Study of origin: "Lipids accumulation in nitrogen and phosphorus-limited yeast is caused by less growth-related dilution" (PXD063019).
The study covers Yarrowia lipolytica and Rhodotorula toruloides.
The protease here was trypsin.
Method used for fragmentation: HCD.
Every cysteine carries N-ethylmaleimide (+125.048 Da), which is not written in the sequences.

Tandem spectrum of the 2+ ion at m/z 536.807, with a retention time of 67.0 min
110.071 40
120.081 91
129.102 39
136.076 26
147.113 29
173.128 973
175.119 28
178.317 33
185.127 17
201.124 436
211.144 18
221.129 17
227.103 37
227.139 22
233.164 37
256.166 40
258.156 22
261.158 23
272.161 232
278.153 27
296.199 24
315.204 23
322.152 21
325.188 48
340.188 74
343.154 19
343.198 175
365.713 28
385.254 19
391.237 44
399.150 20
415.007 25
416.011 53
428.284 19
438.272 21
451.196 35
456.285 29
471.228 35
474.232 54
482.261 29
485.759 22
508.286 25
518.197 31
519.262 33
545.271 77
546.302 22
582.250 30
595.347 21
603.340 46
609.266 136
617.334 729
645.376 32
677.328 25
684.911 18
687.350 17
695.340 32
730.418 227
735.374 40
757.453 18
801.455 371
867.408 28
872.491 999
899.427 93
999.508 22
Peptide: SLAAIPEIMK
Reliability: almost certain, 99%
Intensity explained: 77% | Bonds covered: 7 of 9 | From protein: Salivary gland secretion 1 (FGENESH: predicted gene_14.135, A0A0K3CM42) | Species: Rhodotorula toruloides | Measured neutral mass: 1071.599 Da | Termini: one end was not made by the enzyme | Order taken from the database: S1-L2, P6-E7
Explained peaks: 129.10 -> y1-H2O, 147.11 -> y1, 173.13 -> a2, 185.13 -> internal LA, 201.12 -> b2, 211.14 -> internal IP, 227.10 -> internal PE, 256.17 -> internal LAA, 272.16 -> b3, 278.15 -> y2, 315.20 -> a4, 325.19 -> b4-H2O, 340.19 -> internal IPE, 343.20 -> b4, 365.71 -> y6++, 391.24 -> y3, 428.28 -> a5, 438.27 -> b5-H2O, 456.29 -> b5, 471.23 -> internal PEIM, 617.33 -> y5, 730.42 -> y6, 801.46 -> y7, 872.49 -> y8